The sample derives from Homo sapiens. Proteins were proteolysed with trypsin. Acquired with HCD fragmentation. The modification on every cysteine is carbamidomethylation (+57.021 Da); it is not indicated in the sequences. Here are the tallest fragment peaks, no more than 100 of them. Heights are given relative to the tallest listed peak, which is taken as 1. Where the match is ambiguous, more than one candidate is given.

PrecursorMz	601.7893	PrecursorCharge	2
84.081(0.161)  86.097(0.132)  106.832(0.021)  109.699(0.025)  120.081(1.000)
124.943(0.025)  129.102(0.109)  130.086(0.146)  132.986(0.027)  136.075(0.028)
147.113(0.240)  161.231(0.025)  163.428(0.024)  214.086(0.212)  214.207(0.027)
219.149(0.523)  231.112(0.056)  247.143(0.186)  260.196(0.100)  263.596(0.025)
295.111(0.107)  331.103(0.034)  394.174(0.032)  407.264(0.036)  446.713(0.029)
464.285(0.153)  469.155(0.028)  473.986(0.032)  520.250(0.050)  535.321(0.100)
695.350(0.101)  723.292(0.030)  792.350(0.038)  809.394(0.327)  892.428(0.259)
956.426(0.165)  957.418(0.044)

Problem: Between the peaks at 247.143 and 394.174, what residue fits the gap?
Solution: The spacing of 147.031 matches methionine (M) with oxidation, whose residue mass is 147.035.

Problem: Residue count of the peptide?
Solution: Residues: 10.

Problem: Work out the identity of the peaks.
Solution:
- 147.113: y1+
- 260.196: y2+
- 407.264: y3+
- 464.285: y4+
- 535.321: y5+
- 695.350: y6+
- 809.394: y7+
- 956.426: y8+
- 247.143: b2+
- 394.174: b3+
- 129.102: y1-H2O+
- 130.086: y1-NH3+
- 892.428: y8-CH4SO+
- 219.149: a2+
- 295.111: int(FM[Oxidation])
- 84.081: imm(K-NH3)
- 86.097: imm(L/I)
- 120.081: imm(F)

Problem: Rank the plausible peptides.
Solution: VFM[Oxidation]NCAGFLK
ID confidence: 99%

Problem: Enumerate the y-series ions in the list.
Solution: y1, y2, y3, y4, y5, y6, y7 and y8.

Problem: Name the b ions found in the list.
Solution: b2 and b3.

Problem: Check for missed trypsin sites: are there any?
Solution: No site was missed.

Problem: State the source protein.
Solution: Transcription elongation factor SPT6 (SUPT6H, Q7KZ85), residues 1027 to 1036.